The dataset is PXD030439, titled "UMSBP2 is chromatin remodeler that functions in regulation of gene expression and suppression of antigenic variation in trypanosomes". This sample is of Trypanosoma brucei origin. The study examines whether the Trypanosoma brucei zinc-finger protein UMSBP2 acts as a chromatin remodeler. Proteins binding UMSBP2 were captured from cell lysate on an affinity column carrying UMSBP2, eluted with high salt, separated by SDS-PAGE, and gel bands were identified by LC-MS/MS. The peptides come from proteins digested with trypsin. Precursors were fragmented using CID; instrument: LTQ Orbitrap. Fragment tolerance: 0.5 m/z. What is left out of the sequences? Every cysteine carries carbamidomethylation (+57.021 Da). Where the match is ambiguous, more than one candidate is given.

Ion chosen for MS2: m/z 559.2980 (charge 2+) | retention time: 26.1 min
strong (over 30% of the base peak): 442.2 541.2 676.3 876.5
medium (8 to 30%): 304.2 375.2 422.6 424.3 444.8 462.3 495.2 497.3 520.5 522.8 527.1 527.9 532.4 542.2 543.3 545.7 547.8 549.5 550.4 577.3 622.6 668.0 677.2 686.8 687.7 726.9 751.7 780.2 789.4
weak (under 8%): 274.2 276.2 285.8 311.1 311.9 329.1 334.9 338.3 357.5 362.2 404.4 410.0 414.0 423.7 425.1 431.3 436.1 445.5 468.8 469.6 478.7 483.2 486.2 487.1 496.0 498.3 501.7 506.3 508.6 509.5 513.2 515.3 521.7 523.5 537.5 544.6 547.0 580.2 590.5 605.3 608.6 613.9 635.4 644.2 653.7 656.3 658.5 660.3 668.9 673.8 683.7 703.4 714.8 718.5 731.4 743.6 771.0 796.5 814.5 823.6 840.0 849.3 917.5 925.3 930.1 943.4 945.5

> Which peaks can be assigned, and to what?
y2+ = 304.2 | b4-H2O+ = 311.1 | y3+ = 375.2 | b5-H2O+ = 424.3 | b5-H2O+ isotope = 425.1 | b5+ = 442.2 | y4+ = 462.3 | y9++ = 495.2 | b6+ = 541.2 | b6+ isotope = 542.2 | y5+ = 577.3 | b7+ = 656.3 | y6+ = 676.3 | y6+ isotope = 677.2 | y7+ = 789.4 | b9-H2O+ = 796.5 | b9+ = 814.5 | y8+ = 876.5 | b10+ = 943.4

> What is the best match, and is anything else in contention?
{"GAISLVDSAER": "99%"}

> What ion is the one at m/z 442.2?
m/z 442.2 corresponds to b5+, i.e. the first 5 residues (GAISL), charge 1+.